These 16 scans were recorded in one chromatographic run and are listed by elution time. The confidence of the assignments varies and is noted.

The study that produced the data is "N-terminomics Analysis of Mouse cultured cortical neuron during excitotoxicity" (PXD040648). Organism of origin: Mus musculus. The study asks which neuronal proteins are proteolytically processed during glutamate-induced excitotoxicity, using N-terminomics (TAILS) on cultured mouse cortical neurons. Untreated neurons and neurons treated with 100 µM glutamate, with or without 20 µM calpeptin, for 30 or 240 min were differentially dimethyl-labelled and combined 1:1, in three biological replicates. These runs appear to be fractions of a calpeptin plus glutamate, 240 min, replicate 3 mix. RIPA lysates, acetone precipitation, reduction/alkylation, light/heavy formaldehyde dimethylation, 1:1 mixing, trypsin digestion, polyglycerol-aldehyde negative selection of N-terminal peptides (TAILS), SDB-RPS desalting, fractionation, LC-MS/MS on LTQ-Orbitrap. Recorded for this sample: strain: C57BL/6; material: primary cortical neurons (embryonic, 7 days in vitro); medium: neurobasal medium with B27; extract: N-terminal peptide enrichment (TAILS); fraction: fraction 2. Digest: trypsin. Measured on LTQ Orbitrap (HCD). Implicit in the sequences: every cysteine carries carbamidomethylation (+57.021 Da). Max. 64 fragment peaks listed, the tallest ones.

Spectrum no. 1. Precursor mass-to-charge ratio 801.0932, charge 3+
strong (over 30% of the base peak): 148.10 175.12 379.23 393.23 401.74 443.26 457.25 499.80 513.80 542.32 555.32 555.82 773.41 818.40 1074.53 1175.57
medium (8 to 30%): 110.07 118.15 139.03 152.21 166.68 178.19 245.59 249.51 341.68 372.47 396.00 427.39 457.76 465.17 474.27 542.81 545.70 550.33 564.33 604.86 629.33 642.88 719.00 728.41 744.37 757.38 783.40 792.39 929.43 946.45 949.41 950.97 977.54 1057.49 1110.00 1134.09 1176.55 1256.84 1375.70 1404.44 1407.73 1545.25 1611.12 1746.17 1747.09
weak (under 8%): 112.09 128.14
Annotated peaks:
y1 175.12
y4 474.27
y7 818.40
y8 946.45
y9 1074.53
y10 1175.57
y12 1375.70
b6 629.33
b7++ 393.23
b8++ 457.25
b9++ 513.80
b10++ 564.33
b13++ 728.41
y8-NH3 929.43
y9-NH3 1057.49
b10-H2O++ 555.32
b10-NH3++ 555.82
b11-H2O++ 604.86
Imm-R-NH3 112.09
Possible peptides:
1) [Dimethyl]-KNADTAK[Dimethyl]QLTVTQQSQEEVAR (75%)
2) K[Dimethyl]NADTAK[Dimethyl]QLTVTQQSQEEVAR (10%)
Too few site-determining ions to place the modification firmly.

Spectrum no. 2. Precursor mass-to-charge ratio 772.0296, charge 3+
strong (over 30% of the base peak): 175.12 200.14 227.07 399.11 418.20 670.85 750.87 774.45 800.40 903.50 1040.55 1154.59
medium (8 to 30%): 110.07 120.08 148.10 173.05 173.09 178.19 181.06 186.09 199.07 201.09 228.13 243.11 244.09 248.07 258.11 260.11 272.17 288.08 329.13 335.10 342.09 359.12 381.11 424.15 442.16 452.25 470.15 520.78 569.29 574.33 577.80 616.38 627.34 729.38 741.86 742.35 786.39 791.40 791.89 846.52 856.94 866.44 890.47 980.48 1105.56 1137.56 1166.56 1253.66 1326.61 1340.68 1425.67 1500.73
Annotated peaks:
y1 175.12
y4 418.20
y5 574.33
y7 774.45
y8 903.50
y8++ 452.25
y9 1040.55
y9++ 520.78
y10 1154.59
y10++ 577.80
y11 1253.66
y11++ 627.34
y12 1340.68
y12++ 670.85
y13 1500.73
y13++ 750.87
y14++ 800.40
y15++ 856.94
y10-NH3 1137.56
y10-NH3++ 569.29
y13-H2O++ 741.86
y13-NH3++ 742.35
y14-H2O++ 791.40
y14-NH3++ 791.89
b2-H2O 227.07
b3-H2O 342.09
b4-H2O 399.11
b5-H2O 470.15
internal DG 173.05
internal AN 186.09
internal NI-CO 200.14
internal NI 228.13
internal GAN 243.11
internal DGA 244.09
internal CS 248.07
internal VC 260.11
internal DDG 288.08
internal DDGA 359.12
Imm-H 110.07
Possible peptides:
1) EDDGANIVCSVNHESLK[Dimethyl]GADR (90%)
Chemical formula: C93H152N30O37S
Precursor mass error: +0.6 ppm
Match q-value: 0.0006

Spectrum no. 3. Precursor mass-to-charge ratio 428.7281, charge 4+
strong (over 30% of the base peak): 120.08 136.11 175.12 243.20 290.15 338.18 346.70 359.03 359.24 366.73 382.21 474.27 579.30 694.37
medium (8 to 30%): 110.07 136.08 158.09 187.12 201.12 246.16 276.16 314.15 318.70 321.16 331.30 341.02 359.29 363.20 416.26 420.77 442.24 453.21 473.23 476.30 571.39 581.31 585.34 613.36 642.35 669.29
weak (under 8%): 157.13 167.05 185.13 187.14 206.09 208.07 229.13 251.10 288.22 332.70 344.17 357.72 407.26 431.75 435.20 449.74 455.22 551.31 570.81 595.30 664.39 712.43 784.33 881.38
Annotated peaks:
y1 175.12
y2 246.16
y3 359.24
y4 474.27
b4 442.24
b5 579.30
b5++ 290.15
b6++ 346.70
b7++ 382.21
b8++ 431.75
y1-NH3 158.09
y2-NH3 229.13
b6-NH3++ 338.18
a5 551.31
internal LA-CO 157.13
internal LA 185.13
Imm-H 110.07
Imm-F 120.08
Possible peptides:
1) R[Dimethyl]GEAHLAVNDFDLAR (85%)
Chemical formula: C74H118N24O23
Precursor mass error: +1.8 ppm
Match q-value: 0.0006

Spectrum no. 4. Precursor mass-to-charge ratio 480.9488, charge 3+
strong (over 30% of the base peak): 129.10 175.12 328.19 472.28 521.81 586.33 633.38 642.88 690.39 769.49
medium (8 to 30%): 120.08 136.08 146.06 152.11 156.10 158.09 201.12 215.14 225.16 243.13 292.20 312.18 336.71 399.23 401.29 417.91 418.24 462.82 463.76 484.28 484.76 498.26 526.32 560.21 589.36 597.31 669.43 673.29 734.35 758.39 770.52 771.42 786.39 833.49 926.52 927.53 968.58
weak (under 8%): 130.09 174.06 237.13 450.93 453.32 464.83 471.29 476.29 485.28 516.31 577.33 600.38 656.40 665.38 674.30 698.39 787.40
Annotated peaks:
y1 175.12
y6 690.39
y8++ 472.28
y9++ 521.81
y10++ 586.33
y11++ 642.88
y1-NH3 158.09
y8-NH3 926.52
y8-NH3++ 463.76
b5-H2O 577.33
a1 129.10
internal LE-CO 215.14
internal LE 243.13
Imm-Y 136.08
Possible peptides:
1) [Dimethyl]-QLEVPRPYIAAR (90%)
Chemical formula: C66H109N19O17
Precursor mass error: -0.2 ppm
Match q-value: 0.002

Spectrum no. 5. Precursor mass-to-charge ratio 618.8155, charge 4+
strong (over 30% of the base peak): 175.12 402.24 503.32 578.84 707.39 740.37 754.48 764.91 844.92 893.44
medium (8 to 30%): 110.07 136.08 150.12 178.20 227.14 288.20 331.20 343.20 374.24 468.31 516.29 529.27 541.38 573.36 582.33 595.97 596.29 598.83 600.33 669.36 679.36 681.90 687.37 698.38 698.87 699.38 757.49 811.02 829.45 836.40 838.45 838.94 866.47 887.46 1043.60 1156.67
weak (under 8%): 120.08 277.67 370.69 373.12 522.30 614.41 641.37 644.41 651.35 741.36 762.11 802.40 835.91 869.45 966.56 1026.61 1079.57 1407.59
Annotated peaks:
y1 175.12
y2 288.20
y4 516.29
y7 887.46
y8 1043.60
y8++ 522.30
y9 1156.67
y9++ 578.84
y11++ 707.39
y12++ 764.91
y13++ 844.92
y14++ 893.44
y14+++ 595.97
b3 331.20
b4 402.24
b6 600.33
b7 687.37
b14+++ 529.27
y7-H2O 869.45
y11-H2O++ 698.38
y11-NH3++ 698.87
y13-H2O++ 835.91
y13-NH3++ 836.40
b2-NH3 227.14
b6-H2O 582.33
b7-H2O 669.36
a4 374.24
internal PCD 373.12
y11-NH3++ M+1 699.38
Possible peptides:
1) SK[Dimethyl]SAPTSPCDQELK[Dimethyl]ELENNIR (85%)
Chemical formula: C103H174N30O38S
Precursor mass error: +0.1 ppm
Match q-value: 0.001

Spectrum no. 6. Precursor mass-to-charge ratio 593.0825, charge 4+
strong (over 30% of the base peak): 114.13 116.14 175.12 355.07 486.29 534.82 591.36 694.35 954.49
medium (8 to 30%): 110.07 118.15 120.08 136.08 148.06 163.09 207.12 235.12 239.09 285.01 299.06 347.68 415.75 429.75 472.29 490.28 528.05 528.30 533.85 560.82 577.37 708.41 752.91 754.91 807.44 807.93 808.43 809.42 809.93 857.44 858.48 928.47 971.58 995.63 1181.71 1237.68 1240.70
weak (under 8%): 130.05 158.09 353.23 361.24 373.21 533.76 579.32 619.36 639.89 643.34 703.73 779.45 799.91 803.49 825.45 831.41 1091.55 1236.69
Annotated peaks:
y1 148.06
y7 857.44
y8 954.49
y9 1091.55
b6++ 373.21
b7 858.48
b7++ 429.75
b8 971.58
b8++ 486.29
b9++ 534.82
b10 1181.71
b10++ 591.36
b11++ 639.89
b12++ 708.41
b18+++ 703.73
y1-H2O 130.05
internal PVR 353.23
internal PVRPE 579.32
internal PVRPED 694.35
Imm-H 110.07
Possible peptides:
1) DTEK[Dimethyl]K[Dimethyl]SIIPLPHPVRPEDIE (80%)

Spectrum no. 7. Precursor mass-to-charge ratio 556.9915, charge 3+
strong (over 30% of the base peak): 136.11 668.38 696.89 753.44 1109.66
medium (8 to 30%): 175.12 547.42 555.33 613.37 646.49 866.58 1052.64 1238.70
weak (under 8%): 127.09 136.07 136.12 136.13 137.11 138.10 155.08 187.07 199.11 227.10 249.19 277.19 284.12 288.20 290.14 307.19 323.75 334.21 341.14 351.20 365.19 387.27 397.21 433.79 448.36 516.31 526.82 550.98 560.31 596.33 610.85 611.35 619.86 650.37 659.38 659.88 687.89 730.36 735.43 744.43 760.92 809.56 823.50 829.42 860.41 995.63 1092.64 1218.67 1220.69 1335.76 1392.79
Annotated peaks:
y1 175.12
y2 288.20
y3 448.36
y4 547.42
y5 646.49
y5++ 323.75
y6 809.56
y7 866.58
y7++ 433.79
y8 995.63
y9 1052.64
y9++ 526.82
y10 1109.66
y10++ 555.33
y11 1238.70
y11++ 619.86
y12 1335.76
y12++ 668.38
y13 1392.79
y13++ 696.89
y14++ 753.44
b2 277.19
b3 334.21
b5 560.31
b9 860.41
y10-NH3 1092.64
y11-H2O 1220.69
y11-H2O++ 610.85
y11-NH3++ 611.35
y12-H2O++ 659.38
y12-NH3++ 659.88
y13-H2O++ 687.89
y14-H2O++ 744.43
a1 136.11
a2 249.19
p-H2O+++ 550.98
internal GP-CO 127.09
internal GP 155.08
internal EG 187.07
internal PE-CO 199.11
internal PE 227.10
internal GPE 284.12
internal GPEG 341.14
internal LGPE 397.21
Imm-Y 136.07
a1 M+1 137.11
Possible peptides:
1) [Dimethyl:2H(4)]-MLGPEGGEGYVVK[Dimethyl:2H(4)]LR (90%)
Chemical formula: C75H117[2H]8N19O21S
Precursor mass error: +0.4 ppm
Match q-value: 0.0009

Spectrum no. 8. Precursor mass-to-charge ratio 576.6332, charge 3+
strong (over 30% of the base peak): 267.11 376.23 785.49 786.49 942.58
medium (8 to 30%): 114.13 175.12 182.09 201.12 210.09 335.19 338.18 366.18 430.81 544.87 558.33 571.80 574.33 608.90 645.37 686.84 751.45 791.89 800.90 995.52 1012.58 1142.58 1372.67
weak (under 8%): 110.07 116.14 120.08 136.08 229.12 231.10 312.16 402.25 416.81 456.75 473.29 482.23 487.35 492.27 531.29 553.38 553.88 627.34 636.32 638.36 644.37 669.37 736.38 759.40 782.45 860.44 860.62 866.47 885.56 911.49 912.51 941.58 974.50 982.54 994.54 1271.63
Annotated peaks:
y1 175.12
y2 338.18
y4 482.23
y5 638.36
y6 751.45
y6++ 376.23
y7 866.47
y8 995.52
y9 1142.58
y9++ 571.80
y10 1271.63
y10++ 636.32
y11 1372.67
y11++ 686.84
y12++ 736.38
y13++ 800.90
y13-H2O++ 791.89
Imm-F 120.08
Imm-Y 136.08
Possible peptides:
1) [Dimethyl]-VEVTEFEDIK[Dimethyl]SGYR (90%)
Chemical formula: C78H122N18O26
Precursor mass error: +0.0 ppm
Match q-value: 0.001

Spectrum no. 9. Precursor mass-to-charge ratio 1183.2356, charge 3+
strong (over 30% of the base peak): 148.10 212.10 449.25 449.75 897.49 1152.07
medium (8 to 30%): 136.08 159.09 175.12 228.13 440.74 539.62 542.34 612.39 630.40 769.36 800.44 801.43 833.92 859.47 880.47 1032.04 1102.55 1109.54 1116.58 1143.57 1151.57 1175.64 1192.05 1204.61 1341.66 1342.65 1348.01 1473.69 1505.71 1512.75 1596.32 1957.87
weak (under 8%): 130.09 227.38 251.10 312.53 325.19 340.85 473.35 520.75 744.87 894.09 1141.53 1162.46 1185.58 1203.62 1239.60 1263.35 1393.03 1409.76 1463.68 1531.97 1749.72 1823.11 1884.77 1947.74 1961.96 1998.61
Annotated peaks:
y1 175.12
y4 542.34
y7 800.44
y8 897.49
y8++ 449.25
y13 1341.66
b2 228.13
b5 630.40
b7 859.47
b9 1102.55
b10 1203.62
y8-NH3 880.47
y8-NH3++ 440.74
b5-H2O 612.39
b10-H2O 1185.58
internal PNL 325.19
Imm-Y 136.08
Imm-W 159.09
y8++ M+1 449.75
y13 M+1 1342.65
Possible peptides:
1) LNVFK[Dimethyl]NDQDTWDYTNPNLSGQGDPGSNPNK[Dimethyl]R (35%)

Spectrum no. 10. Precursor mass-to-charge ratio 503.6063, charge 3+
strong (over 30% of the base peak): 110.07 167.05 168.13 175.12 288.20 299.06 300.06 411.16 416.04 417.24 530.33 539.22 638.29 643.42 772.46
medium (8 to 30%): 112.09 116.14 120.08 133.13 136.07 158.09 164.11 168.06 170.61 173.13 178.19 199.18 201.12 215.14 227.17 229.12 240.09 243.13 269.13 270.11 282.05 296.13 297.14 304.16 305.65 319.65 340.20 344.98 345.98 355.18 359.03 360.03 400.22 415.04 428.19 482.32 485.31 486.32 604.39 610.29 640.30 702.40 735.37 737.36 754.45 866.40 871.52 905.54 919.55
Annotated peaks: no assignments
Possible peptides: unassigned

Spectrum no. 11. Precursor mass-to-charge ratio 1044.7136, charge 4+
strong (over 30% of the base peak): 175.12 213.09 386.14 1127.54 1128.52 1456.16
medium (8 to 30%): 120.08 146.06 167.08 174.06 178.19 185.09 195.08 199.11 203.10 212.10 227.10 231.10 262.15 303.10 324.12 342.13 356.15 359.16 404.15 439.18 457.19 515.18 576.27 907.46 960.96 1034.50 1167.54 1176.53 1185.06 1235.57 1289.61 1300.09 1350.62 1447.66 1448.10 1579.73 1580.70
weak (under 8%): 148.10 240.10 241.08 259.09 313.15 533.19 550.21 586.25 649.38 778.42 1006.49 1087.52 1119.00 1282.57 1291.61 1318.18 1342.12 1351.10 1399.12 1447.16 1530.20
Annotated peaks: no assignments
Possible peptides: unassigned

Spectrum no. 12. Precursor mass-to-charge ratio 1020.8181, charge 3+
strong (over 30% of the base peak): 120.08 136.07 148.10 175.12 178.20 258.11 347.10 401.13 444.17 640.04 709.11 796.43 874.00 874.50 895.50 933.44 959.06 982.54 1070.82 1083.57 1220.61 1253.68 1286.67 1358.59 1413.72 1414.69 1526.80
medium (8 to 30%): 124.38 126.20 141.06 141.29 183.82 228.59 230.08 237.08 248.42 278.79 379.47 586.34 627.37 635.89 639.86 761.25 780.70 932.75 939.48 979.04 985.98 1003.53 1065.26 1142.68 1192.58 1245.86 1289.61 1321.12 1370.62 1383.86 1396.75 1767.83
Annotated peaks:
y1 175.12
y7 796.43
y8 895.50
y9 982.54
y10 1083.57
y12 1253.68
y13 1413.72
y14 1526.80
y18++ 1003.53
b4 444.17
Imm-F 120.08
Imm-Y 136.07
Possible peptides:
1) ADQELM[Oxidation]TYSHDNIICGITSVSFSK[Dimethyl]SGR (35%)

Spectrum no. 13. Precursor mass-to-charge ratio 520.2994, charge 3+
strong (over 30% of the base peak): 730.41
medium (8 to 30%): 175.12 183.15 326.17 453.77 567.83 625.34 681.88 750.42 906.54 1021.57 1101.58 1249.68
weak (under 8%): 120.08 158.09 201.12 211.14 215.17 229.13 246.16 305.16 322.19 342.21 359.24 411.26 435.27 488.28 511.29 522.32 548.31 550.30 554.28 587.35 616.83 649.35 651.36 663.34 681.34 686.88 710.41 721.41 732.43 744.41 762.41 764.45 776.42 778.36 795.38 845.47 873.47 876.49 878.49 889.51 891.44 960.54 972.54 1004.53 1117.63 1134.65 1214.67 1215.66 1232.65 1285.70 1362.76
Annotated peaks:
y1 175.12
y2 246.16
y3 359.24
y4 488.28
y5 587.35
y6 750.42
y7 906.54
y7++ 453.77
y8 1021.57
y8++ 511.29
y9 1134.65
y9++ 567.83
y10 1249.68
y10++ 625.34
y11 1362.76
y11++ 681.88
y12++ 730.41
b8 972.54
y1-NH3 158.09
y2-NH3 229.13
y3-NH3 342.21
y7-NH3 889.51
y8-NH3 1004.53
y9-NH3 1117.63
y10-NH3 1232.65
y10-NH3++ 616.83
y12-H2O++ 721.41
internal PL-CO 183.15
internal PL 211.14
internal PLD 326.17
internal LDK[Dimethyl]Y 548.31
internal PLDLD 554.28
internal PLDLDK[Dimethyl] 710.41
Possible peptides:
1) [Dimethyl]-APLDLDK[Dimethyl]YVEIAR (90%)
Chemical formula: C72H119N17O21
Precursor mass error: -0.2 ppm
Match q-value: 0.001

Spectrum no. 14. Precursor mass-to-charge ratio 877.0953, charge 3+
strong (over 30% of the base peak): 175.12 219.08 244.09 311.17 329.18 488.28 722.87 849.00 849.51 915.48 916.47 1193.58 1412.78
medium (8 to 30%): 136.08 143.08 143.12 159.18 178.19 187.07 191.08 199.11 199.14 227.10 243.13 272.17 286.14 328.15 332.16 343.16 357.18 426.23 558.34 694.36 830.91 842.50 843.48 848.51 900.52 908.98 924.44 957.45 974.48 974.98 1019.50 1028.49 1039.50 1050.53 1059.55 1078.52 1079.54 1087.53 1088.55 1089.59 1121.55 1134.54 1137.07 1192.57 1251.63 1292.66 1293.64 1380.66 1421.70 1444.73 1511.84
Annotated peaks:
y1 175.12
y4 488.28
y9 1019.50
y10 1134.54
y12++ 694.36
y13 1444.73
y13++ 722.87
y15++ 830.91
y17++ 974.48
y19++ 1087.53
y20++ 1137.07
y21++ 1193.58
b2 187.07
b3 244.09
b4 357.18
y19-H2O++ 1078.52
a4 329.18
internal DGI 286.14
internal PET 328.15
y17++ M+1 974.98
Possible peptides:
1) ADGIVPETWTDGPK[Dimethyl]DTSVEDALER (85%)
Chemical formula: C113H177N29O43
Precursor mass error: +3.3 ppm
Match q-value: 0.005

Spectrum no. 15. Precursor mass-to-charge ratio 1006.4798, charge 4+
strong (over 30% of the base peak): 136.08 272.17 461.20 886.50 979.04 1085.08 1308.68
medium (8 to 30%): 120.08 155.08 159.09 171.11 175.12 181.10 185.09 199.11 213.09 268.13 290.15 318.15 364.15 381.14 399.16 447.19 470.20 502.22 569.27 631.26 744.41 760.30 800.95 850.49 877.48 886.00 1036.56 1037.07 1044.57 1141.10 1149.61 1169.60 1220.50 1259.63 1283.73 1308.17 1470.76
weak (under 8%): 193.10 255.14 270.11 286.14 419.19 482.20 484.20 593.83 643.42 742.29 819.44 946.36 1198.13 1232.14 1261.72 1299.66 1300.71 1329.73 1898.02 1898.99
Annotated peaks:
y1 175.12
y2 272.17
y7 819.44
y9 1044.57
y13++ 744.41
y14++ 800.95
y15++ 850.49
y16++ 886.00
y17++ 979.04
y18++ 1036.56
y19++ 1085.08
y20++ 1149.61
y23++ 1308.17
b9 946.36
y2-NH3 255.14
y16-NH3++ 877.48
y20-NH3++ 1141.10
y23-NH3++ 1299.66
internal PG 155.08
internal AV 171.11
internal PT-H2O 181.10
internal PS 185.09
internal PT 199.11
internal DP 213.09
internal PST-H2O 268.13
internal DPG 270.11
internal PST 286.14
internal PGY 318.15
internal TFD 364.15
internal PDW 399.16
internal PGYE 447.19
internal PTFD 461.20
internal PDWA 470.20
internal PSTSE 502.22
internal PSTSEE 631.26
Imm-F 120.08
Imm-Y 136.08
Imm-W 159.09
y16++ M+1 886.50
y23++ M+1 1308.68
Possible peptides:
1) GEPSTSEEEPTFDPGYEPDWAVISTVRPQPHLAEPR picked at isotope +2 (90%)
Chemical formula: C178H262N46O61
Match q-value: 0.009

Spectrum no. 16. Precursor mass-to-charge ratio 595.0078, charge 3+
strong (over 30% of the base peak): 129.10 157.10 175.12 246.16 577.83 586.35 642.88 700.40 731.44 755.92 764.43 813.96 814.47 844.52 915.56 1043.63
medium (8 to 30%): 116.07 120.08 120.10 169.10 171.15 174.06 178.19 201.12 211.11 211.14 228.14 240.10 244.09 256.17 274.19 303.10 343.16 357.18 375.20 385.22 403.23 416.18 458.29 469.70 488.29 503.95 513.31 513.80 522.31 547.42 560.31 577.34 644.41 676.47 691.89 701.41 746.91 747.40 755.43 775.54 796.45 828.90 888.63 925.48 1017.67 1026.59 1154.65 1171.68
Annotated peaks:
y1 175.12
y2 246.16
y3 375.20
y4 488.29
y5 644.41
y6 731.44
y7 844.52
y8 915.56
y8++ 458.29
y9 1043.63
y9++ 522.31
y10 1171.68
y10++ 586.35
y11++ 642.88
y12++ 700.40
y13++ 764.43
y14++ 813.96
b2 157.10
b3 256.17
y9-NH3 1026.59
y9-H2O++ 513.31
y9-NH3++ 513.80
y10-NH3 1154.65
y10-H2O++ 577.34
y10-NH3++ 577.83
y12-NH3++ 691.89
y13-H2O++ 755.43
y13-NH3++ 755.92
b15-NH3++ 796.45
a2 129.10
internal IS 201.12
internal VQ 228.14
internal QD 244.09
internal VQD 343.16
internal QDL 357.18
y14++ M+1 814.47
Possible peptides:
1) GVVQDLQQAISK[Dimethyl]LEAR (90%)
Chemical formula: C77H135N23O25
Precursor mass error: +0.9 ppm
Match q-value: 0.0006